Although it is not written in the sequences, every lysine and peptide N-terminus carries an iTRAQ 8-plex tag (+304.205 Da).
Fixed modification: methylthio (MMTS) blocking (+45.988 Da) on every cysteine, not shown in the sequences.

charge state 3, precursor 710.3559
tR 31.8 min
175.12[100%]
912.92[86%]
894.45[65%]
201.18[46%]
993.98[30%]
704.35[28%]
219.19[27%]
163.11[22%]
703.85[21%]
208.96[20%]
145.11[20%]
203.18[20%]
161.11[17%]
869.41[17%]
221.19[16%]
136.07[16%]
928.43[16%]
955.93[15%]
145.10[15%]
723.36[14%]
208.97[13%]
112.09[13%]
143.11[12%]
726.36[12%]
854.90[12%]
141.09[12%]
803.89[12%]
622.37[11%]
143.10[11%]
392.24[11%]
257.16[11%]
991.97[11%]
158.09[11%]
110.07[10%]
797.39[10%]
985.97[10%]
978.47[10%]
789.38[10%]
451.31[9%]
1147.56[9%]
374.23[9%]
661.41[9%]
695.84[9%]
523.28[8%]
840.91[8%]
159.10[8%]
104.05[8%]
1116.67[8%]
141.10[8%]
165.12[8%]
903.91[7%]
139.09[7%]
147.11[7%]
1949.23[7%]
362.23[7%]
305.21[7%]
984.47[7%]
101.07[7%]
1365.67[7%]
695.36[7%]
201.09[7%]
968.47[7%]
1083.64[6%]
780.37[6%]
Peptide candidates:
- SMAENQNRPASSMFVR - confident, 99%
Mods: only the fixed ones
Chemical formula: C81[13C]7H145N28[15N]O28S2
Theoretical neutral mass: 2128.0460 Da
Error: -0.1 ppm
Share of listed intensity explained: 40%
Backbone bonds with an ion: 10 of 15
Precursor neutral mass: 2128.046 Da
Residues the ladder does not order: A3-E4, N5-R8
Interpreted peaks:
175.12[100%] (y(1)+)
912.92[86%] (n/a)
894.45[65%] (y(8)+)
201.18[46%] (n/a)
993.98[30%] (n/a)
704.35[28%] (prec-H2O+++)
219.19[27%] (n/a)
163.11[22%] (n/a)
703.85[21%] (y(12)++)
208.96[20%] (n/a)
145.11[20%] (n/a)
203.18[20%] (n/a)
161.11[17%] (n/a)
869.41[17%] (y(15)++)
221.19[16%] (n/a)
136.07[16%] (n/a)
928.43[16%] (b(14)++)
955.93[15%] (n/a)
145.10[15%] (n/a)
723.36[14%] (b(4)+)
208.97[13%] (n/a)
112.09[13%] (immonium R-NH3)
143.11[12%] (n/a)
726.36[12%] (y(6)+)
854.90[12%] (b(13)++)
141.09[12%] (n/a)
803.89[12%] (y(14)++)
622.37[11%] (n/a)
143.10[11%] (n/a)
392.24[11%] (b(1)+)
257.16[11%] (y(2)-NH3+)
991.97[11%] (n/a)
158.09[11%] (y(1)-NH3+)
110.07[10%] (n/a)
797.39[10%] (y(7)+)
985.97[10%] (n/a)
978.47[10%] (n/a)
789.38[10%] (b(12)++)
451.31[9%] (n/a)
1147.56[9%] (y(10)-NH3+)
374.23[9%] (n/a)
661.41[9%] (n/a)
695.84[9%] (n/a)
523.28[8%] (b(2)+)
840.91[8%] (n/a)
159.10[8%] (n/a)
104.05[8%] (immonium M)
1116.67[8%] (n/a)
141.10[8%] (n/a)
165.12[8%] (n/a)
903.91[7%] (n/a)
139.09[7%] (n/a)
147.11[7%] (n/a)
1949.23[7%] (n/a)
362.23[7%] (n/a)
305.21[7%] (whole tag)
984.47[7%] (n/a)
101.07[7%] (immonium Q)
1365.67[7%] (n/a)
695.36[7%] (n/a)
201.09[7%] (n/a)
968.47[7%] (n/a)
1083.64[6%] (n/a)
780.37[6%] (y(7)-NH3+)

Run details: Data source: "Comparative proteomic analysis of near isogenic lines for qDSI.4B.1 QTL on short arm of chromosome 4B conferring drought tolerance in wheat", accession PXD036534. The sample analysed here came from Triticum aestivum. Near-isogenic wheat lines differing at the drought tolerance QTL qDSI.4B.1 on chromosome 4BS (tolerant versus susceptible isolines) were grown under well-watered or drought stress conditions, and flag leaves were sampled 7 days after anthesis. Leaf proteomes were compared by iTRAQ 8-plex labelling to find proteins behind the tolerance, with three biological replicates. The digesting enzyme was trypsin. The instrument in this experiment was Q Exactive HF.